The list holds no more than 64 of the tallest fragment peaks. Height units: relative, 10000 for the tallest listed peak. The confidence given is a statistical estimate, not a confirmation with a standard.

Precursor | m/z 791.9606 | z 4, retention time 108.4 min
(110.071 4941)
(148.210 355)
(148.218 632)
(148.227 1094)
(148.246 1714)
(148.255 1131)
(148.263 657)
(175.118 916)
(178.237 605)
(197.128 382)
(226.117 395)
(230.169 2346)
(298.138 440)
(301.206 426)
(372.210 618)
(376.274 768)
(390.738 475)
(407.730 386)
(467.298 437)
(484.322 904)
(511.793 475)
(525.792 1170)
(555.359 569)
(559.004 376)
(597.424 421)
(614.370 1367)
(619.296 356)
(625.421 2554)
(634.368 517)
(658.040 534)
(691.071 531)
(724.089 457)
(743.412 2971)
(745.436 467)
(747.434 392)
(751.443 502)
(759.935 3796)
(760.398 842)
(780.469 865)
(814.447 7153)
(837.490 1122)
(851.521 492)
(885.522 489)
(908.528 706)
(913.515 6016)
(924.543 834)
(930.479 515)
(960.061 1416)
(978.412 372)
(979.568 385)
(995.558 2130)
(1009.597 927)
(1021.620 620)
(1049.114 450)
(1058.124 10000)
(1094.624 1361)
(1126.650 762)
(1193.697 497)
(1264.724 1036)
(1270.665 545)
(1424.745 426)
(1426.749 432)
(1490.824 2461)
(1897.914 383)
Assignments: 1058.124 (y19++) | 814.447 (b6) | 913.515 (b7) | 110.071 (immonium H) | 743.412 (b5) | 625.421 (internal PVAK(+229.16)) | 1490.824 (y15) | 230.169 (whole tag) | 995.558 (y10) | 960.061 (y17++) | 614.370 (b4) | 1094.624 (y11) | 525.792 (b8++) | 837.490 (y8) | 1264.724 (y13) | 1009.597 (y18++) | 175.118 (y1) | 484.322 (y4) | 780.469 (y7) | 924.543 (y16++) | 1126.650 (y20++) | 908.528 (y9) | 555.359 (y5) | 658.040 (b15+++) | 691.071 (b16+++) | 634.368 (b14+++) | 751.443 (y20+++) | 1193.697 (y12) | 851.521 (internal PVAK(+229.16)PE) | 885.522 (a7) | 390.738 (y7++) | 724.089 (b17+++) | 1049.114 (y19-H2O++) | 298.138 (internal PEA) | 467.298 (y4-NH3) | 301.206 (b1) | 226.117 (internal PQ) | 197.128 (internal PV) | 559.004 (b12+++)
Peptide: (+229.16)-ALAEEAVHPVAK(+229.16)PEAVVSAGPQAPVLR
Assignment confidence: 0.99
Mods: a TMT 6/10/11-plex tag on the N-terminus and a TMT 6/10/11-plex tag on K12 | Theoretical neutral mass: 3163.8123 Da | Mass error: +0.3 ppm | Bond coverage: 20 of 26 | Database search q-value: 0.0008 | Protein: Large ribosomal subunit protein uL4m (MRPL4, A0ABI7Z8E4) | Organism: Felis catus | Observed mass: 3163.813 Da | Termini: one end was not made by the enzyme

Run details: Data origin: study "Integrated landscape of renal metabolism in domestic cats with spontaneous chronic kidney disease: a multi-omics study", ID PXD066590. Source species: Felis catus. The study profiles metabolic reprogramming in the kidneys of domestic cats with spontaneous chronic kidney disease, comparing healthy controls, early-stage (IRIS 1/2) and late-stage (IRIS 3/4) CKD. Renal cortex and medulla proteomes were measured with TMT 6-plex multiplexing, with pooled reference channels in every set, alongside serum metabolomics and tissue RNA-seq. Sample conditions: material: kidney cortex. The proteins were cleaved with trypsin. The measurements were made on Orbitrap Fusion Lumos.